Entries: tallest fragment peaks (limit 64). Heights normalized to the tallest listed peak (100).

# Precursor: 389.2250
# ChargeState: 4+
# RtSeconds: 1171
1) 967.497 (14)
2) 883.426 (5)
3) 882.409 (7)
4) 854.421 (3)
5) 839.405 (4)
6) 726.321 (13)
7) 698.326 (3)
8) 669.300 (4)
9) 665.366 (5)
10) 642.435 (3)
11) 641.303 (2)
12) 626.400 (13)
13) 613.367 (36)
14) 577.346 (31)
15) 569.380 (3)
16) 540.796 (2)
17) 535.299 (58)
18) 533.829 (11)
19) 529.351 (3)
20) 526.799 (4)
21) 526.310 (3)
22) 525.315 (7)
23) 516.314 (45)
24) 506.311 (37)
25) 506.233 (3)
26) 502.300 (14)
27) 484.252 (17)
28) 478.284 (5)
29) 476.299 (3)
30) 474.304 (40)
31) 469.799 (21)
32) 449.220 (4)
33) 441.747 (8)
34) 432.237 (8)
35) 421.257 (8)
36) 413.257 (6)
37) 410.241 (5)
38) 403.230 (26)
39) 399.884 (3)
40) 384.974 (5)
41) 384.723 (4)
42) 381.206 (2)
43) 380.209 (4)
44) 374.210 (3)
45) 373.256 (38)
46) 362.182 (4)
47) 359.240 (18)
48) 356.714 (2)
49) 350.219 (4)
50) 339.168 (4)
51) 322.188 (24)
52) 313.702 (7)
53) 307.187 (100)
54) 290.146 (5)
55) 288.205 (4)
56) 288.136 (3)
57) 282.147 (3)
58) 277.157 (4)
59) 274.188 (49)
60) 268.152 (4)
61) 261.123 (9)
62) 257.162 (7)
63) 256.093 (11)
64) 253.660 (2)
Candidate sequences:
1) LKPHVDGYGLTVVR, 90%
Mods: none | Intensity explained: 26% | Backbone bonds with an ion: 6 of 13 | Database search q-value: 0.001 | Precursor neutral mass: 1552.871 Da | Peptide ends: one end was not made by the enzyme
Assigned peaks: y2 = 274.188, y3 = 373.256, y4 = 474.304, b4 = 476.299, b7++ = 374.210, b9 = 967.497, b9++ = 484.252, b10++ = 540.796, y2-NH3 = 257.162, y5-H2O = 569.380, y6-H2O = 626.400, y6-H2O++ = 313.702, precursor-H2O++++ = 384.723, precursor-NH3++++ = 384.974, int PHVDG = 506.233, int PHVDGY = 669.300

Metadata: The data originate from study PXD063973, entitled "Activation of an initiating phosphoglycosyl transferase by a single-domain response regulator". Derived from Myxococcus xanthus DK 1622. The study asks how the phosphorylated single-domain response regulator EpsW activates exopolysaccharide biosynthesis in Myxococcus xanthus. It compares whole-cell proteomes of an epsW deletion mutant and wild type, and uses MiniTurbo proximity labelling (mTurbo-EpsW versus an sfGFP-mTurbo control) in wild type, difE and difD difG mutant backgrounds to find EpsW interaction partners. The sample: strain: DK1622 background; material: cells. Digested with trypsin. MS instrument: Orbitrap Exploris 480 | fragmentation: HCD.